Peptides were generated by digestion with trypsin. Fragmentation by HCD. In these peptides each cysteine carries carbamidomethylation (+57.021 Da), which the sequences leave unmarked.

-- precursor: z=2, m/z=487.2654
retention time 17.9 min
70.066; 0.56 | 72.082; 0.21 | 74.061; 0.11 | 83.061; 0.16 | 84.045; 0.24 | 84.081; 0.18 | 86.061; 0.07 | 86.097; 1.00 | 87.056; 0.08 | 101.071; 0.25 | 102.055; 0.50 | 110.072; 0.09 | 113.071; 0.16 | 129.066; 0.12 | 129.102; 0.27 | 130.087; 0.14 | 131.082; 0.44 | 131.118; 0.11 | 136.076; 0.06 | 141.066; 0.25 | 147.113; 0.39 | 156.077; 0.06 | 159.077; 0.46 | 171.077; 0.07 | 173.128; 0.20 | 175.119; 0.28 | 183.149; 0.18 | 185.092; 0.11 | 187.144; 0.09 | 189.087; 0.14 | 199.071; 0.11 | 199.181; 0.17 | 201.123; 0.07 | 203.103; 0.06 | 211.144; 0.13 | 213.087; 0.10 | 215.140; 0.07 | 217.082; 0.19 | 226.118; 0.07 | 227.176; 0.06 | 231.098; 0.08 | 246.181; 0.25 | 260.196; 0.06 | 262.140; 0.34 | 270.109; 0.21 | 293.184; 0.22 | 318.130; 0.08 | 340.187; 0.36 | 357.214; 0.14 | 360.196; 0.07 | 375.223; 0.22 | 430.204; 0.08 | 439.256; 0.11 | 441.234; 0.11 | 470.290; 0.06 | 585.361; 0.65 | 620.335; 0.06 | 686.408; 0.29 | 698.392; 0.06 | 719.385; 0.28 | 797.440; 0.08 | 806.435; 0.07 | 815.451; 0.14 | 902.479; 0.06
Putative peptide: ASETPIEVK
Est. probability: 99%
Modifications: none
Monoisotopic mass: 972.5128 Da
Precursor mass error: +3.6 ppm
Measured neutral mass: 972.516 Da
Order taken from the database: P5-I6
What each peak is:
- Imm-L/I, 86.097
- y5, 585.361
- Imm-P, 70.066
- Imm-E, 102.055
- b2, 159.077
- a2, 131.082
- y1, 147.113
- int(PIE), 340.187
- y6, 686.408
- y1-H2O, 129.102
- y2, 246.181
- b2-H2O, 141.066
- Imm-E-H2O, 84.045
- y3, 375.223
- y5++, 293.184
- b3-H2O, 270.109
- Imm-V, 72.082
- int(SE), 217.082
- Imm-K-NH3, 84.081
- int(PI-CO), 183.149
- y3-H2O, 357.214
- y1-NH3, 130.087
- y7, 815.451
- int(SE-CO), 189.087
- int(PI), 211.144
- int(PIEV), 439.256
- Imm-T, 74.061
- int(SE-H2O), 199.071
- int(ETPI), 441.234
- int(ET-H2O), 213.087
- int(ET), 231.098
- y7-H2O, 797.440
- int(SET), 318.130
- y8, 902.479
- int(ET-CO), 203.103